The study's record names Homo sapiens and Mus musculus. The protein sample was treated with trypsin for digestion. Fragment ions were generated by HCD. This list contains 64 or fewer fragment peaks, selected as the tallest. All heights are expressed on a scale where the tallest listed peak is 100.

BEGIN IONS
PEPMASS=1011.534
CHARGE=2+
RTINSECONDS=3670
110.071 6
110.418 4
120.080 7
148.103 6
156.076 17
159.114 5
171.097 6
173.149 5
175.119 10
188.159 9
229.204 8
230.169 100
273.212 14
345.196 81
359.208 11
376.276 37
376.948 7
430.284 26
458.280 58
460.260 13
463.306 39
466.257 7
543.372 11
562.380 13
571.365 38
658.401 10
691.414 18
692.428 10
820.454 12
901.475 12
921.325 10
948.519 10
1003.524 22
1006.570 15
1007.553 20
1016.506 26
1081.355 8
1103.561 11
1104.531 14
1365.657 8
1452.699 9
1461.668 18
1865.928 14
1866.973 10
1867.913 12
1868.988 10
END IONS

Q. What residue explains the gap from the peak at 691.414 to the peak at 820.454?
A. Gap 129.040: glutamate (E), residue mass 129.043.

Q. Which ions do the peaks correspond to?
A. y1 376.28, y2 463.31, y3 562.38, y4 691.41, y5 820.45, y7 1006.57, b1 345.20, b2 458.28, b3 571.37, b4 658.40, b6 901.48, b7 1016.51, b8 1103.56, a2 430.28, a3 543.37, intact tag 230.17

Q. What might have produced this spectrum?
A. [TMT6plex]-DLLSNEDSVEEVSK[TMT6plex]
Conf.: confident, 99%